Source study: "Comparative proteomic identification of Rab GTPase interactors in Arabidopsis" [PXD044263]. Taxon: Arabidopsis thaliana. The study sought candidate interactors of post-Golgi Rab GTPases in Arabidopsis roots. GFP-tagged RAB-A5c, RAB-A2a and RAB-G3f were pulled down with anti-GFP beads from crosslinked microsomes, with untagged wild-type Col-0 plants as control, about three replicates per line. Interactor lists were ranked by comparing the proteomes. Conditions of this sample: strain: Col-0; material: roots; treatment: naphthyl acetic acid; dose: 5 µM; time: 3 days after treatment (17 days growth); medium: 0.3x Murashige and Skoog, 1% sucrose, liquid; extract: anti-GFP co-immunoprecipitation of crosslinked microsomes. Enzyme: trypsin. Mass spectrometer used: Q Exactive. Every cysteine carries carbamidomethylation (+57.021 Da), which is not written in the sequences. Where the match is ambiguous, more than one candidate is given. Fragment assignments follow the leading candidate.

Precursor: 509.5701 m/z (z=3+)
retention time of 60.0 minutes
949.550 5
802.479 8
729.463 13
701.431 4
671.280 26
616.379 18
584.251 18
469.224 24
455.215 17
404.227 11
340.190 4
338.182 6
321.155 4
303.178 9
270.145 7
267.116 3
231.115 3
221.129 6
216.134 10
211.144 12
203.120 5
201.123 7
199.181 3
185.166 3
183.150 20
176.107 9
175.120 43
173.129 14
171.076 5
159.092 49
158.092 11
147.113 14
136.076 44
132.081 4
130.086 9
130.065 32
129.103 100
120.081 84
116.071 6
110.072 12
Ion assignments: 175.120 y1; 338.182 y2; 469.224 y3; 584.251 y4; 671.280 y5; 216.134 b2; 158.092 y1-NH3; 321.155 y2-NH3; 340.190 internal PLE; 455.215 internal PLED; 136.076 Y immonium; 159.092 W immonium
First choice: SKPLEDWSDMYR
Probability correct: 99%
Monoisotopic mass: 1525.6871 Da; Intensity explained: 37%; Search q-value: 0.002; Precursor neutral mass: 1525.688 Da; Residues whose order the peaks leave open: S1-K2, P3-W7